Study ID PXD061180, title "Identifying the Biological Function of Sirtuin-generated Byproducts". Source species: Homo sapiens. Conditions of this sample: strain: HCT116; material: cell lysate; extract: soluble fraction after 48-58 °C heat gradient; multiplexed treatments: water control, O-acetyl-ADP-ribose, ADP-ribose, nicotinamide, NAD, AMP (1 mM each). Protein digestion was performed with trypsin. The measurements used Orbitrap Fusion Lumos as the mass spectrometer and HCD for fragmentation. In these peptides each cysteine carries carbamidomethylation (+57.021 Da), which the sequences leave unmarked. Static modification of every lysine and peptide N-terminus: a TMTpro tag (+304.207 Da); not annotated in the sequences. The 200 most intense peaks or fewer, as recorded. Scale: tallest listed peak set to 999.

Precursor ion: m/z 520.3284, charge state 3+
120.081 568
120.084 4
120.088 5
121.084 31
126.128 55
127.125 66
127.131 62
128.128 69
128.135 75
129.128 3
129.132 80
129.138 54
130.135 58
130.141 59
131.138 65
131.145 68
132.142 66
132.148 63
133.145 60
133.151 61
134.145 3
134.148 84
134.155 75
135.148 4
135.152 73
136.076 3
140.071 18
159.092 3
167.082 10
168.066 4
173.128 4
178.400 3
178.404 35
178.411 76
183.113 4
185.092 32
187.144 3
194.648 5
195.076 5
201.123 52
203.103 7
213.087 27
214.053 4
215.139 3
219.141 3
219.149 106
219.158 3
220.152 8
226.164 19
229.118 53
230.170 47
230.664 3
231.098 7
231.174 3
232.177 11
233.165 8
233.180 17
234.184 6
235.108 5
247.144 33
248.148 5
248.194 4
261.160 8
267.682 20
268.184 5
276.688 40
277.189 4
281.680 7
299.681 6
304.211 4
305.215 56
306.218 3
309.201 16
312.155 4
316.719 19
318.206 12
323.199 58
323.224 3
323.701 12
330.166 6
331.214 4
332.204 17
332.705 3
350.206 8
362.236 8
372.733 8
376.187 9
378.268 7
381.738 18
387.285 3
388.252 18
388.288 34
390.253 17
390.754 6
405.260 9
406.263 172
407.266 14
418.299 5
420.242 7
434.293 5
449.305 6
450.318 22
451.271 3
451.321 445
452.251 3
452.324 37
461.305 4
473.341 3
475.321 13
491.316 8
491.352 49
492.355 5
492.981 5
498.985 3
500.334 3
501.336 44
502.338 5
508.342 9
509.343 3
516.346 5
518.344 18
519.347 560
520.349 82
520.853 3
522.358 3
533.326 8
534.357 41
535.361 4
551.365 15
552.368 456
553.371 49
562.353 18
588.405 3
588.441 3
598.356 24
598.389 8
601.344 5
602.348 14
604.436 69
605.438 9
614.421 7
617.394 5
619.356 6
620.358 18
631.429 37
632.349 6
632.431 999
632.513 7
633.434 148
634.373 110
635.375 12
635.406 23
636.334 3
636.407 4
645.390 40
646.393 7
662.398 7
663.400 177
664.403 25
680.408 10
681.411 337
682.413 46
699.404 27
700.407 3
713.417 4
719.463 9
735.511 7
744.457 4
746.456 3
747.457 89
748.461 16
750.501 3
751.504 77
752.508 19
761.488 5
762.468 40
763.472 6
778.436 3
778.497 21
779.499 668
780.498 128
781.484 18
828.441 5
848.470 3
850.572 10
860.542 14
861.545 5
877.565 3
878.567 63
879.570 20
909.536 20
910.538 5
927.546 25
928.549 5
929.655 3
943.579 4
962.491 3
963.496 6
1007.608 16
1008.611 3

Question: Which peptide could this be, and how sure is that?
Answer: TIIFVETK - 99%

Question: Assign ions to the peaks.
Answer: 120.081 -> imm. F | 121.084 -> imm. F isotope | 126.128 -> tag reporter | 127.125 -> tag reporter | 127.131 -> tag reporter | 128.128 -> tag reporter | 128.135 -> tag reporter | 129.128 -> tag reporter | 129.132 -> tag reporter | 129.138 -> tag reporter | 130.135 -> tag reporter | 130.141 -> tag reporter | 131.138 -> tag reporter | 131.145 -> tag reporter | 132.142 -> tag reporter | 132.148 -> tag reporter | 133.145 -> tag reporter | 133.151 -> tag reporter | 134.145 -> tag reporter | 134.148 -> tag reporter | 134.155 -> tag reporter | 135.148 -> tag reporter | 135.152 -> tag reporter | 201.123 -> internal VE-CO | 203.103 -> internal ET-CO | 213.087 -> internal ET-H2O | 219.149 -> internal FV-CO | 220.152 -> internal FV-CO isotope | 226.164 -> y1++ | 229.118 -> internal VE | 231.098 -> internal ET | 233.165 -> internal IF-CO | 247.144 -> internal FV | 248.148 -> internal FV isotope | 261.160 -> internal IF | 267.682 -> y2-H2O++ | 268.184 -> y2-H2O++ isotope | 276.688 -> y2++ | 277.189 -> y2++ isotope | 305.215 -> intact tag | 306.218 -> intact tag isotope | 312.155 -> internal VET-H2O | 330.166 -> internal VET | 332.204 -> y3-H2O++ | 332.705 -> y3-H2O++ isotope | 376.187 -> internal FVE | 378.268 -> a1 | 381.738 -> y4-H2O++ | 406.263 -> b1 | 407.266 -> b1 isotope | 434.293 -> y1-NH3 | 451.321 -> y1 | 452.324 -> y1 isotope | 491.352 -> a2 | 492.355 -> a2 isotope | 501.336 -> b2-H2O | 502.338 -> b2-H2O isotope | 534.357 -> y2-H2O | 535.361 -> y2-H2O isotope | 552.368 -> y2 | 553.371 -> y2 isotope | 604.436 -> a3 | 605.438 -> a3 isotope | 614.421 -> b3-H2O | 632.431 -> b3 | 633.434 -> b3 isotope | 663.400 -> y3-H2O | 664.403 -> y3-H2O isotope | 681.411 -> y3 | 682.413 -> y3 isotope | 751.504 -> a4 | 752.508 -> a4 isotope | 761.488 -> b4-H2O | 762.468 -> y4-H2O | 763.472 -> y4-H2O isotope | 779.499 -> b4 | 780.498 -> b4 isotope | 850.572 -> a5 | 878.567 -> b5 | 879.570 -> b5 isotope | 909.536 -> y5-H2O | 910.538 -> y5-H2O isotope | 927.546 -> y5 | 928.549 -> y5 isotope | 1007.608 -> b6 | 1008.611 -> b6 isotope
Probable co-eluting peptide: TLDLLTM[Oxidation]K (3+, m/z 520.32): 519.347 -> b2 | 598.356 -> y2 | 634.373 -> b3 | 699.404 -> y3 | 747.457 -> b4 | 860.542 -> b5